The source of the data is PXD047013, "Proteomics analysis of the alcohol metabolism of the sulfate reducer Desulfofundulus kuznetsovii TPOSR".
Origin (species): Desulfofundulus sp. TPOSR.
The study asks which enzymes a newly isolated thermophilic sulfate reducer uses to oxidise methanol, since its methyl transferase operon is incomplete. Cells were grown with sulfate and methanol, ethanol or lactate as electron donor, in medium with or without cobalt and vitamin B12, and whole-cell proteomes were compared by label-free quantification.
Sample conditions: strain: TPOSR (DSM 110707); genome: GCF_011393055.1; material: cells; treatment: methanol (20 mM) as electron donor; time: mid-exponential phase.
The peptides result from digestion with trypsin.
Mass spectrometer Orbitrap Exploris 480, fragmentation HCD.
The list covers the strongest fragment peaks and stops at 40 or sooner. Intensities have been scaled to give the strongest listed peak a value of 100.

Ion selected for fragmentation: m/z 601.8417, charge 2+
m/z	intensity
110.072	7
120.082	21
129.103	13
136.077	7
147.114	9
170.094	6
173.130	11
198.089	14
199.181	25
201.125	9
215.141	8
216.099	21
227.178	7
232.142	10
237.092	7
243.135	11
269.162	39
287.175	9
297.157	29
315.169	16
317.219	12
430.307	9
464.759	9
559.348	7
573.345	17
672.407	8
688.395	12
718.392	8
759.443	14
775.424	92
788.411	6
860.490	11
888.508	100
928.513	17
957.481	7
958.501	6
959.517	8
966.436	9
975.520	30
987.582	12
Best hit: GGTVISEELGLK
Match probability: 0.99
Alternative assignments: none
Mods: none
Chemical formula: C52H91N13O19
Precursor error: +11.2 ppm
Share of listed intensity explained: 58%
Backbone bonds with an ion: 8 of 11
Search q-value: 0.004
Neutral mass: 1201.669 Da
Cleavage: one end was not made by the enzyme
Stretches of unproven order: G1-T3, G10-L11
Marked peaks:
m/z 129.103: y1-H2O
m/z 147.114: y1
m/z 173.130: TV-CO internal
m/z 198.089: b3-H2O
m/z 201.125: TV internal
m/z 215.141: EL-CO internal
m/z 216.099: b3
m/z 243.135: EL internal
m/z 287.175: a4
m/z 297.157: b4-H2O
m/z 315.169: b4
m/z 317.219: y3
m/z 430.307: y4
m/z 559.348: y5
m/z 688.395: y6
m/z 775.424: y7
m/z 888.508: y8
m/z 987.582: y9